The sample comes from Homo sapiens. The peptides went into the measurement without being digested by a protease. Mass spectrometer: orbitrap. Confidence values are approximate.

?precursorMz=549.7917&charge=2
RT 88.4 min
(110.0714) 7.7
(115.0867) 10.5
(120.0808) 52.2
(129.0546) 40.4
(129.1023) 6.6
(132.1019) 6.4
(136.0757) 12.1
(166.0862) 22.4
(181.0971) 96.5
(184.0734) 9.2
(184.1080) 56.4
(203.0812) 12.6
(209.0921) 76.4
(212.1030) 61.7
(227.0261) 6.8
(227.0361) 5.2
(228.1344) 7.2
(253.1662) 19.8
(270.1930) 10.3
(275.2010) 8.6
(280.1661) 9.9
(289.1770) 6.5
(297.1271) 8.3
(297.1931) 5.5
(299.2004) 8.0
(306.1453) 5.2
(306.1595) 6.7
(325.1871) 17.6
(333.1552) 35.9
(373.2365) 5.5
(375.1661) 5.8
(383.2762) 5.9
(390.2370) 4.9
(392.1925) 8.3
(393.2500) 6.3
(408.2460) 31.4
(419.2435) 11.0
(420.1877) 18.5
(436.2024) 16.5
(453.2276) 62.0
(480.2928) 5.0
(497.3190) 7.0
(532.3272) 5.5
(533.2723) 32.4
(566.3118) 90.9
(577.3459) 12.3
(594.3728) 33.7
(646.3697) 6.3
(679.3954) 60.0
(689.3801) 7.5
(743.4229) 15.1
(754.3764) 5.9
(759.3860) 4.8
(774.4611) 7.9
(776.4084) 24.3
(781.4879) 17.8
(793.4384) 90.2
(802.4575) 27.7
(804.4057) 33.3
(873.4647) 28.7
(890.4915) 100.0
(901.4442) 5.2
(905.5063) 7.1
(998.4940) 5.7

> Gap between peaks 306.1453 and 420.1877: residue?
Peak-to-peak difference 114.0424; matches asparagine (N), residue mass 114.0429.

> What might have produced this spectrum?
[Gln->pyro-Glu]-QPPNLLRMF - 99%

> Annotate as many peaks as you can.
y1 166.0862
y2 297.1271
y3 453.2276
y4 566.3118
y5 679.3954
y6 793.4384
y7 890.4915
b2 209.0921
b3 306.1453
b4 420.1877
b5 533.2723
b7 802.4575
y3-NH3 436.2024
y6-NH3 776.4084
y7-NH3 873.4647
a2 181.0971
a4 392.1925
a7 774.4611
int. PN-CO 184.1080
int. PN 212.1030
int. NL 228.1344
int. LR 270.1930
int. PNL 325.1871
int. LLR 383.2762
int. NLLR 497.3190
int. PNLLR 594.3728
immonium F 120.0808